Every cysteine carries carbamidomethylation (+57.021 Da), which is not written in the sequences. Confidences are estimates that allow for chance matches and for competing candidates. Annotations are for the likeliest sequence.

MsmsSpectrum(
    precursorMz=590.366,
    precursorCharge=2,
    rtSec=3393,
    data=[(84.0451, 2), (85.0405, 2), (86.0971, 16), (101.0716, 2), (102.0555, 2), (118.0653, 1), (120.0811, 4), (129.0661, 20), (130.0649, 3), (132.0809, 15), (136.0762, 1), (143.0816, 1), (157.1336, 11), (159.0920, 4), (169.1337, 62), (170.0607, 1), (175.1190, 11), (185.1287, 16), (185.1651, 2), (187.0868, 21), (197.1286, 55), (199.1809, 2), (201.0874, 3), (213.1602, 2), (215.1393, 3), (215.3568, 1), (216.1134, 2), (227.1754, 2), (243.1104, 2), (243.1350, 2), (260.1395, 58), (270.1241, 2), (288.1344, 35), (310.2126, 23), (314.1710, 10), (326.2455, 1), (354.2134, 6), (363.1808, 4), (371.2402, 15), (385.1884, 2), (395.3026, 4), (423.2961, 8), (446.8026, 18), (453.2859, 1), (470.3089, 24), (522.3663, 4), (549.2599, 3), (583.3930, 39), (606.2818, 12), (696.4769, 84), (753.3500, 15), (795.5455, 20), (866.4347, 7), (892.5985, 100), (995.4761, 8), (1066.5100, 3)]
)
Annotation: y1 +R (175.12); y3 +PV (371.24); y4 +V (470.31); y5 +I (583.39); y6 +L (696.48); y7 +V (795.55); y8 +P (892.60); y8²⁺ (446.80); b2 +TW (288.13); b3 +P (385.19); y3-NH3 (354.21); y4-NH3 (453.29); b2-H2O (270.12); a2 (260.14); int(PV-CO) (169.13); int(VL-CO) (185.17); int(PV) (197.13); int(LI-CO) (199.18); int(VL) (213.16); int(LI) (227.18); int(PVL) (310.21); int(VLI) (326.25); int(PVLI) (423.30); int(PVLIV) (522.37); L/I immonium (86.10); W immonium (159.09)
What it could be:
  TWPVLIVPVR: 0.99
PTMs: none; Molecular formula: C58H94N14O12; Matched intensity: 77%; Backbone bonds with an ion: 7 of 9; From protein: N-acetylmuramoyl-L-alanine amidase (Cell wall hydrolase) (Autolysin) (FRAAL2794, Q0RM14); Observed mass: 1178.717 Da

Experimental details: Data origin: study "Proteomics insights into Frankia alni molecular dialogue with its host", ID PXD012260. The sample comes from Frankia alni ACN14a. Sample conditions: strain: ACN14a. enzyme=trypsin. Spectra from Q Exactive.